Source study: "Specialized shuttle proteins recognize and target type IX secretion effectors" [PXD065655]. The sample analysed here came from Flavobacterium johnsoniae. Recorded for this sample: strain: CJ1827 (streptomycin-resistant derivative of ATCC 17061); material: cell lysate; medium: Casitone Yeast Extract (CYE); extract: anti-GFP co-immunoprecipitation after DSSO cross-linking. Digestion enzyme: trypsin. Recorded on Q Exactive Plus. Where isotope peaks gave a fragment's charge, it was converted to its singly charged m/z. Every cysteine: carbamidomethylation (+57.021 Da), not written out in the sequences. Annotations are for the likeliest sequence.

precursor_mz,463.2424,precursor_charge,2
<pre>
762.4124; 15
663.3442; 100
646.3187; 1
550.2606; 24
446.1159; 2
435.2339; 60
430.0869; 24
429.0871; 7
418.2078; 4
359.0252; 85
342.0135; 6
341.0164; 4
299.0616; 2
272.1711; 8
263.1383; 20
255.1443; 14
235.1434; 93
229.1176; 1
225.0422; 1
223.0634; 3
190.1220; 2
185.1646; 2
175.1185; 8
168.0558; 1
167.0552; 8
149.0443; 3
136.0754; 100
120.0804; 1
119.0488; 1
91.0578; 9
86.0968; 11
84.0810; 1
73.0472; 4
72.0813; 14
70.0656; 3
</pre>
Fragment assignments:
| m/z | ion |
|---|---|
| 136.0754 | Y immonium |
| 663.3442 | y5 |
| 235.1434 | a2 |
| 435.2339 | y3 |
| 550.2606 | y4 |
| 263.1383 | b2 |
| 762.4124 | y6 |
| 255.1443 | y2-NH3 |
| 72.0813 | V immonium |
| 86.0968 | L/I immonium |
| 272.1711 | y2 |
| 175.1185 | y1 |
| 418.2078 | y3-NH3 |
| 70.0656 | P immonium |
| 229.1176 | LD internal |
| 646.3187 | y5-NH3 |
Best candidate: YVLDYPR
ID confidence: very strong, 99%
Modifications: none
Formula: C44H64N10O12
Calculated monoisotopic mass: 924.4705 Da
Mass error: -0.3 ppm
Share of listed intensity explained: 74%
Bond coverage: 6 of 6
Precursor neutral mass: 924.470 Da
Termini: one end was not made by the enzyme
Order not fixed by the main ion series: none